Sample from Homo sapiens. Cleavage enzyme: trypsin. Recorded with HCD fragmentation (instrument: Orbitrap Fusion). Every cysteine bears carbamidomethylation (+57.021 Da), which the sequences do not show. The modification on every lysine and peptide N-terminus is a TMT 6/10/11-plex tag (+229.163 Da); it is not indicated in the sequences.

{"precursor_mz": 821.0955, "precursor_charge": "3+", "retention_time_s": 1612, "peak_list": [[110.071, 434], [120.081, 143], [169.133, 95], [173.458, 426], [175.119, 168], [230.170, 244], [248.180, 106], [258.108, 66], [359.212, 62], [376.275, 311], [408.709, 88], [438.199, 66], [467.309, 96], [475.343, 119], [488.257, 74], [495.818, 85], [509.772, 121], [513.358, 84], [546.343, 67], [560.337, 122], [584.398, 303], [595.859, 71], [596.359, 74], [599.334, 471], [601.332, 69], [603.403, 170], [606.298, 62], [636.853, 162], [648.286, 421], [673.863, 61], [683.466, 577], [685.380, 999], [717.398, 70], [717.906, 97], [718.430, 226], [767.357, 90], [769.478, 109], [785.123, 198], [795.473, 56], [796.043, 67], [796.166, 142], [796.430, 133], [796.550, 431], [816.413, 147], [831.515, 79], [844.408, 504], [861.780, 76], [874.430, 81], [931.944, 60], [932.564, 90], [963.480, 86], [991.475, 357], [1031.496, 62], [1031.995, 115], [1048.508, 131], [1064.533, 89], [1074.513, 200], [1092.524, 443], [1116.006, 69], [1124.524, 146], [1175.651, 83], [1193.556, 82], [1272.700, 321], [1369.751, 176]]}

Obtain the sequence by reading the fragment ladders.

The precursor ion (m/z 821.0955, charge 3+) has a neutral mass of 2460.265 Da.

Stepping through the y ions from the C-terminus, beginning from water plus a proton (19.018):
y1 376.275: +357.257 = K(+229.16)
y2 475.343: +99.068 = V
y3 603.403: +128.060 = Q
y4 718.430: +115.027 = D
y5 831.515: +113.085 = L/I
y6 932.564: +101.049 = T
y? 1175.651: +243.087 = a gap consistent with D + Q, or E + N, or G + W
y? 1272.700: +97.049 = P
y? 1369.751: +97.051 = P
From the last y ion to the whole peptide (MH+): 1091.52 = a stretch of undetermined residues

From a start of one proton (1.007), the b ions read from the N-terminal end:
b1 359.212: +358.205 = E with the terminal +229.16
b2 488.257: +129.045 = E
b3 648.286: +160.029 = C(+57.02)
b5 844.408: +196.122 = a gap consistent with P + V
b6 991.475: +147.067 = F
b7 1092.524: +101.049 = T

Reading, N- to C-terminus: EEC<196.122>FTPP<243.087>TLDQVK (unresolved stretches are given as masses). Each L may be isoleucine.

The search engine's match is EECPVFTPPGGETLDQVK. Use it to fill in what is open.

196.122: PV, 196.121 by calculation
243.087: GGE, 243.086 by calculation
The whole peptide comes to 2460.261 Da, against 2460.265 measured.

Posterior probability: 99%
Ions assigned: 120.081: Imm-F; 230.170: tag ion; 359.212: b1+; 376.275: y1+; 438.199: internal-PPGGE; 475.343: y2+; 488.257: b2+; 603.403: y3+; 636.853: y10++; 648.286: b3+; 685.380: y11++; 718.430: y4+; 816.413: a5+; 831.515: y5+; 844.408: b5+; 932.564: y6+; 963.480: a6+; 991.475: b6+; 1064.533: a7+; 1074.513: b7-H2O+; 1092.524: b7+; 1175.651: y9+; 1272.700: y10+; 1369.751: y11+